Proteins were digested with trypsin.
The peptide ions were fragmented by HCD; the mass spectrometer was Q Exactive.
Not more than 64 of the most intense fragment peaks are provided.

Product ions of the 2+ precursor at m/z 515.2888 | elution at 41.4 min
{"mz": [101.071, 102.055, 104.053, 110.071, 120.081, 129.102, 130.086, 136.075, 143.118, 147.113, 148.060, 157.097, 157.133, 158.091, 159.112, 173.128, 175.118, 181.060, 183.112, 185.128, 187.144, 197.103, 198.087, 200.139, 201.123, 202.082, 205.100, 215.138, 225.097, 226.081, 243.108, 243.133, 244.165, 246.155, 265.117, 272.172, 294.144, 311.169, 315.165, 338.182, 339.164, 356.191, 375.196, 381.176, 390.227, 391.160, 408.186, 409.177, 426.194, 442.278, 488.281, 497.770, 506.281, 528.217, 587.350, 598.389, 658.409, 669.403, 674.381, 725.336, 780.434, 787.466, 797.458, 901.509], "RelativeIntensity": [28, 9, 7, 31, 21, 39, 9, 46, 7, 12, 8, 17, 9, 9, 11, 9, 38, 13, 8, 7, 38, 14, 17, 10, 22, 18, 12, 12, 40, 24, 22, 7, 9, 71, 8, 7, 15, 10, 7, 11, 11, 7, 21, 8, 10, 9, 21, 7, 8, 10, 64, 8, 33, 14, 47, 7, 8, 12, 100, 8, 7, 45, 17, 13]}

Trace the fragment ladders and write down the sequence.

Precursor at m/z 515.2888 and 2+, hence neutral mass 1028.563 Da.

y ladder, read from the C-terminal end, beginning with water plus a proton (19.018):
y1 175.118: +156.100 = R
y2 246.155: +71.037 = A
y3 375.196: +129.041 = E
y4 488.281: +113.085 = L/I
y5 587.350: +99.069 = V
y6 674.381: +87.031 = S
y7 787.466: +113.085 = L/I
y8 901.509: +114.043 = N
Last y -> MH+ (whole peptide): 128.06 = Q

From a start of one proton (1.007), the b ions read from the N-terminal end:
b2 243.108: +242.101 = a gap that fits N + Q (order open)
b3 356.191: +113.083 = L/I

So the match is QNLSVLEAR, and its mass works out to 1028.561 Da. Note that the steps do not separate L from I.

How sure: 99%
Peaks accounted for: {"175.118": "y1", "246.155": "y2", "375.196": "y3", "488.281": "y4", "587.350": "y5", "674.381": "y6", "787.466": "y7", "901.509": "y8", "243.108": "b2", "356.191": "b3", "158.091": "y1-17", "225.097": "b2-18", "226.081": "b2-17", "338.182": "b3-18", "339.164": "b3-17", "426.194": "b4-17", "101.071": "a1", "506.281": "parent-18^2", "173.128": "internal LS-28", "183.112": "internal LS-18", "201.123": "internal LS", "215.138": "internal LE-28", "243.133": "internal LE", "315.165": "internal NLS", "102.055": "imm(E)"}